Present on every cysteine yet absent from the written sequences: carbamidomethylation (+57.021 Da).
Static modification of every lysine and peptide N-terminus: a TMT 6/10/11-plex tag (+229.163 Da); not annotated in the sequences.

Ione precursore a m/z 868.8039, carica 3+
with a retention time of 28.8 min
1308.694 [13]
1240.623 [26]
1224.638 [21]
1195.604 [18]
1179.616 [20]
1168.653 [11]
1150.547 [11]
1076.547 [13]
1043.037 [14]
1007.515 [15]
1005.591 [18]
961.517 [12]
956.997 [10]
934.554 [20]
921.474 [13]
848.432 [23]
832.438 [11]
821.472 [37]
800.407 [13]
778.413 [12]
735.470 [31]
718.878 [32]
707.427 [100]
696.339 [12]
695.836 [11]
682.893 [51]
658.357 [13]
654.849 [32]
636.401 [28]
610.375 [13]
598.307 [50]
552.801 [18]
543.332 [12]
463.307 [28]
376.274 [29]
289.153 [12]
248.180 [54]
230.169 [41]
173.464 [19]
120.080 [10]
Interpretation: HLGVVGECNIQYALNPFSK
Estimated confidence: very high, 99%
Alternative assignments: none in contention
Molecular formula: C112[13C]8H188N28[15N]2O32S | Calculated monoisotopic mass: 2603.3936 Da | Intensity explained: 57% | Bonds covered: 12 of 18 | Source protein: Pyrimidine-specific carbamoyl phosphate synthase-aspartate carbamoyl transferase (CTHT_0032600, G0S583) | Residues: 718-736 | Organism: Chaetomium thermophilum | Neutral mass: 2603.390 Da | Stretches of unproven order: H1-V4, G6-N9
Peak assignments:
- y1, 376.274
- y2, 463.307
- y3, 610.375
- y4, 707.427
- y5, 821.472
- y6, 934.554
- y7, 1005.591
- y8, 1168.653
- b4, 636.401
- b5, 735.470
- b9, 1195.604
- b9++, 598.307
- b10, 1308.694
- b10++, 654.849
- b11++, 718.878
- b12++, 800.407
- Imm-F, 120.080
- cleaved tag, 230.169

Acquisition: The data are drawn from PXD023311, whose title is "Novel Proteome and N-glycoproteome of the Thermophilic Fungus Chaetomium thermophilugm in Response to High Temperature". The sample was sourced from Thermochaetoides thermophila. Protease for the digest: trypsin. Setup: Q Exactive Plus, HCD.